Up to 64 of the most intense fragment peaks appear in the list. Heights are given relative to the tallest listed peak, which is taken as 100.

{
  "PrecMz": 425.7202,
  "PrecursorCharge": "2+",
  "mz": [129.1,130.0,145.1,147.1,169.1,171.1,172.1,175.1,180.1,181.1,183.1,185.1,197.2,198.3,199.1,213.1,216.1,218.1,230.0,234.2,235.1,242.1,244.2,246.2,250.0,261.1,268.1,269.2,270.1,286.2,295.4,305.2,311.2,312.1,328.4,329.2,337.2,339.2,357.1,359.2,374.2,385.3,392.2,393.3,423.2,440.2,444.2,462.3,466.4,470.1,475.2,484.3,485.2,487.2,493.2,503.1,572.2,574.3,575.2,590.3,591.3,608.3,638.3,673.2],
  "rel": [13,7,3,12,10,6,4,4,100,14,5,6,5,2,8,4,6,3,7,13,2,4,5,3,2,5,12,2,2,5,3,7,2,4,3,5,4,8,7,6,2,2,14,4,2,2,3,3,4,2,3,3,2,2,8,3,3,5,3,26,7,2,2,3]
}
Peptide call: IM[+15.9949]PTSASK 99%
Elemental formula: C35H63N9O13S | Calculated monoisotopic mass: 849.4266 Da | Mass error: -0.9 ppm | Bonds covered: 6 of 7 | Species: Rattus norvegicus | Observed mass: 849.426 Da
Assignments:
  590.3 y6
  392.2 y4
  129.1 y1-H2O
  234.2 y2
  147.1 y1
  493.2 y5
  305.2 y3
  591.3 y6+i
  216.1 y2-H2O
  261.1 b2
  393.3 y4+i
  475.2 y5-H2O
  374.2 y4-H2O

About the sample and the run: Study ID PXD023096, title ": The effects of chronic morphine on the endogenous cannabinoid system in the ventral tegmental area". Material from Rattus norvegicus was analysed. Recorded for this sample: strain: Sprague Dawley; material: ventral tegmental area tissue; extract: RIPA lysate, SDS-PAGE in-gel trypsin digest. Acquired on Orbitrap Fusion Lumos. Fragments were measured at unit resolution, so match them within 0.5 m/z.